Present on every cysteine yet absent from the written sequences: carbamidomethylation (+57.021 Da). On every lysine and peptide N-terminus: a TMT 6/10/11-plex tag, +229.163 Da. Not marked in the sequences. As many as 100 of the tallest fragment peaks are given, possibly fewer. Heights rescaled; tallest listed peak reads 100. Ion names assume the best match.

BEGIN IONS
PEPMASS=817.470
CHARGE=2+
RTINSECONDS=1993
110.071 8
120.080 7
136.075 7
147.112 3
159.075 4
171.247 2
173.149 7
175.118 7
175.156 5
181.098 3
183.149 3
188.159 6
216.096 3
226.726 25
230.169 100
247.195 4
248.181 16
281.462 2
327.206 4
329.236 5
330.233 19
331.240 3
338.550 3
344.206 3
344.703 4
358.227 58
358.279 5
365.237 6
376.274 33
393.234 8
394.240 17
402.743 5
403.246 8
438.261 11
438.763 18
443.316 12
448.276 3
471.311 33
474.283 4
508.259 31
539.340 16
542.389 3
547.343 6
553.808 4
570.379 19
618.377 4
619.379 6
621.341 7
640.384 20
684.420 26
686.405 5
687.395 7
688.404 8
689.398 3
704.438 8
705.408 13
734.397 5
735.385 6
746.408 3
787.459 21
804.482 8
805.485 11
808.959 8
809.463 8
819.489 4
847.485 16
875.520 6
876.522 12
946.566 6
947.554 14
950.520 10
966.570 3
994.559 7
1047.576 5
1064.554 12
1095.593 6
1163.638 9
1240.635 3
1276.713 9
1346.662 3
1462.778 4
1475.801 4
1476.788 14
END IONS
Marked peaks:
120.080	immonium F
136.075	immonium Y
230.169	tag ion
327.206	internal-IVN
330.233	a(1)
331.240	a(1) isotope
358.227	b(1)
376.274	y(1)
443.316	a(2)
471.311	b(2)
539.340	y(2)
542.389	a(3)
570.379	b(3)
640.384	y(3)
684.420	b(4)
787.459	y(4)
808.959	parent-NH3++
809.463	parent-NH3++ isotope
819.489	a(5)
847.485	b(5)
950.520	y(5)
966.570	a(6)
994.559	b(6)
1064.554	y(6)
1095.593	b(7)
1163.638	y(7)
1240.635	b(8)-H2O
1276.713	y(8)
Assignment: QIVNYFTYK, probability 99%
Modified residues: only the fixed ones
Molecular formula: C73[13C]8H122N14[15N]2O19
Calculated monoisotopic mass: 1632.9281 Da
Cleavages seen: 8 of 8
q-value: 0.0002
Precursor neutral mass: 1632.925 Da
Residues the ladder does not order: none

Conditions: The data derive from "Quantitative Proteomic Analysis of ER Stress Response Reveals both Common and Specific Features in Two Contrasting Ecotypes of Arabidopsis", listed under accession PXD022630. The sample originates from Arabidopsis thaliana. Sample details: material: whole seedlings. Protein cleavage by trypsin. Mass spectrometer: Q Exactive. Fragmentation method: HCD.